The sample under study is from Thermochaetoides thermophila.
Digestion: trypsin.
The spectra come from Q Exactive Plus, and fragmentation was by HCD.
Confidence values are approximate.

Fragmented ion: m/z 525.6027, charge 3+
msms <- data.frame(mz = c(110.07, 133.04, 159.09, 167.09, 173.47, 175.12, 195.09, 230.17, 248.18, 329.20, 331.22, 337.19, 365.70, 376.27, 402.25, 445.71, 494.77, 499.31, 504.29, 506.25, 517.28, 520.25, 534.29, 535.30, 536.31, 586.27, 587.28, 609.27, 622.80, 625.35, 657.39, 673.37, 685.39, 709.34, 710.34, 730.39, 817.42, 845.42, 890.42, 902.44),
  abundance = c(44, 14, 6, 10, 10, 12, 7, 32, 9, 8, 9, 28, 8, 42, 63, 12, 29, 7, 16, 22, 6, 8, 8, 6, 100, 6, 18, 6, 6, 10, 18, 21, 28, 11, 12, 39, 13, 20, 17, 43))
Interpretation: (+229.16)-TAPWC(+57.02)GHC(+57.02)K(+229.16)
Match probability: 99%
Elemental formula: C63[13C]8H109N17[15N]2O17S2 | Precursor error: -2.3 ppm | Explained intensity: 78% | From protein: protein disulfide-isomerase (CTHT_0065740, G0SGB6) | Location: 166-174 | Species: Chaetomium thermophilum | Precursor neutral mass: 1573.786 Da | Peptide ends: one end was not made by the enzyme | Order taken from the database: none
Peak assignments:
Imm-H	110.07
Imm-C(cam)	133.04
Imm-W	159.09
int(GH-CO)	167.09
int(GH)	195.09
intact tag	230.17
b1	331.22
y3++	337.19
y4++	365.70
y1	376.27
b2	402.25
y5++	445.71
b3	499.31
b7++	520.25
y2	536.31
y7++	587.28
y8++	622.80
a4	657.39
y3	673.37
b4	685.39
y4	730.39
a5	817.42
b5	845.42
y5	890.42
b6	902.44